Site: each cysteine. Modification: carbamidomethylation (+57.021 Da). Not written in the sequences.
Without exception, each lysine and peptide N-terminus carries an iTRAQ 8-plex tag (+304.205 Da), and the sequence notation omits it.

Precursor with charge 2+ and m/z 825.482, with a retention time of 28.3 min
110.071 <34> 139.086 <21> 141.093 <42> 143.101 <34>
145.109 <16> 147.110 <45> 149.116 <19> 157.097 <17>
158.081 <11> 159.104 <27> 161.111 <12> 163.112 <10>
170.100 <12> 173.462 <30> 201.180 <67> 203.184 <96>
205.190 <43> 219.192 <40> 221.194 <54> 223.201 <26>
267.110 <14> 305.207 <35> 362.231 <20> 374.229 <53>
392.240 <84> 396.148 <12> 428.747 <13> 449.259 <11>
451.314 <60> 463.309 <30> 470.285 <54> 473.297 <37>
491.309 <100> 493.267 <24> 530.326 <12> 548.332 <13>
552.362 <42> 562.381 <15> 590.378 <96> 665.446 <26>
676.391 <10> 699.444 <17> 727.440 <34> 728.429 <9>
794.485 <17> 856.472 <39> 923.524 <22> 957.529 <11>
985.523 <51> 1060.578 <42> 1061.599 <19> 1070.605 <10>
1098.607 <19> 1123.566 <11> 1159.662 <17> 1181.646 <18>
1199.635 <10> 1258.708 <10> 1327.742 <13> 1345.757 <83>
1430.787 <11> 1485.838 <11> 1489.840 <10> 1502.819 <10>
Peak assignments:
- y1 +K, 451.314
- y2 +T, 552.362
- y3 +I, 665.446
- y4 +E, 794.485
- y5 +E, 923.524
- y6 +H, 1060.578
- y7 +V, 1159.662
- y8 +V, 1258.708
- b1 +S, 392.240
- b2 +V, 491.309
- b3 +V, 590.378
- b4 +H, 727.440
- b5 +E, 856.472
- b5 2+, 428.747
- b6 +E, 985.523
- b6 2+, 493.267
- b7 +I, 1098.607
- b8 +T, 1199.635
- b2-H2O, 473.297
- b8-H2O, 1181.646
- a2, 463.309
- a3, 562.381
- a4, 699.444
- a6, 957.529
- a7, 1070.605
- internal HEE, 396.148
- imm H, 110.071
Shortlist:
1. SVVHEEITK (0.99)
Mods: only the fixed ones; Chemical formula: C59[13C]14H124N18[15N]2O22; Monoisotopic mass: 1648.9609 Da; Cleavages seen: 8 of 8

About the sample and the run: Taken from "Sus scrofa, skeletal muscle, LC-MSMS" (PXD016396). Sampled organism(s): Sus scrofa domesticus. Experimental condition: run type: fraction series; strain: Duroc x Landrace x Large White crossbred; material: longissimus dorsi skeletal muscle; multiplexed diets: control (1.31% lysine), lysine deficiency (0.83% lysine), lysine rescue, pooled reference; fraction: 8. Digestion of the proteins employed trypsin. Fragmentation was carried out by HCD, with Orbitrap Fusion as the instrument.